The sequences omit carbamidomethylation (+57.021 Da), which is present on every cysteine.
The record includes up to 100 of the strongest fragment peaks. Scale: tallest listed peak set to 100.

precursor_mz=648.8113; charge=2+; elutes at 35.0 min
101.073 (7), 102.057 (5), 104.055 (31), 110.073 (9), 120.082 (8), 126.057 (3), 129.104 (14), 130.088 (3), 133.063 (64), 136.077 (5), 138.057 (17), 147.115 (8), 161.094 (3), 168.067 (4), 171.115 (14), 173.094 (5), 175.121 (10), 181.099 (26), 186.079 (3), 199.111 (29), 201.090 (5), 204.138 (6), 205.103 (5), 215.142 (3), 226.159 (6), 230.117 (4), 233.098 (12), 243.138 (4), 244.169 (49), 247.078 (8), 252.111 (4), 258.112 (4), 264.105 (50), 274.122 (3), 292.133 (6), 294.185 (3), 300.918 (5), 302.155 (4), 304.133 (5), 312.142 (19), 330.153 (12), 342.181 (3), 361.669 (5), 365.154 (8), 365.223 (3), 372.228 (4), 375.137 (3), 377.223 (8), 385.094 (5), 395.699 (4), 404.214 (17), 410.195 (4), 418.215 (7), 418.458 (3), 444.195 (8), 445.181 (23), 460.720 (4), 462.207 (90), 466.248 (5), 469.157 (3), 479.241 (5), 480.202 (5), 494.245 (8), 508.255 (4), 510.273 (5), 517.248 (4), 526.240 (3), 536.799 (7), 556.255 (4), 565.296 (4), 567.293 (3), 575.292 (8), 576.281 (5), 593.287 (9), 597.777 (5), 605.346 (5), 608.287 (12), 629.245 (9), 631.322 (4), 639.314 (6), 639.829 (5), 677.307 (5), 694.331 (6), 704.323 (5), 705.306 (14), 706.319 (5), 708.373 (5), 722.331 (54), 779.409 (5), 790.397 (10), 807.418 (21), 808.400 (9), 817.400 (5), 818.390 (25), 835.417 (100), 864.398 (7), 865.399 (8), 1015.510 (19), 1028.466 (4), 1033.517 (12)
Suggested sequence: IENHNNIPTMN
Confidence in the match: very strong, 99%
Modifications: none | Calculated monoisotopic mass: 1295.5928 Da | Mass error: +11.7 ppm | Share of listed intensity explained: 66% | Bonds covered: 8 of 10 | Source protein: Helix-turn-helix transcriptional regulator (CKN69_05805, A0A2R8A313) | Organism: Carnobacterium divergens | Observed mass: 1295.608 Da | Cleavage: one end was not made by the enzyme | Order not shown by the fragments: I1-E2, N3-H4
Ions assigned: y1 133.063, y2 264.105, y3 365.154, y4 462.207, y5 575.292, b2 243.138, b4 494.245, b5 608.287, b6 722.331, b6++ 361.669, b7 835.417, b7++ 418.215, b9 1033.517, y2-NH3 247.078, y4-H2O 444.195, y4-NH3 445.181, b6-H2O 704.323, b6-NH3 705.306, b7-H2O 817.400, b7-NH3 818.390, b9-H2O 1015.510, b9-H2O++ 508.255, a2 215.142, a4 466.248, a6 694.331, a7 807.418, internal PT-CO 171.115, internal PT-H2O 181.099, internal PT 199.111, internal TM-CO 205.103, internal TM 233.098, internal NH 252.111, internal PTM-H2O 312.142, internal PTM 330.153, internal NNI 342.181, internal HNNI 479.241, internal NHNN 480.202, imm(E) 102.057, imm(M) 104.055, imm(H) 110.073

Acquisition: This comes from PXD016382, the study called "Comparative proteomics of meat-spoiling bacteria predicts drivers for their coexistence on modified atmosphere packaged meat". Experimental condition: material: bacterial cells; medium: meat simulation medium; time: exponential growth phase. The digestion used trypsin. MS2 spectra: HCD, acquired on Q Exactive HF-X.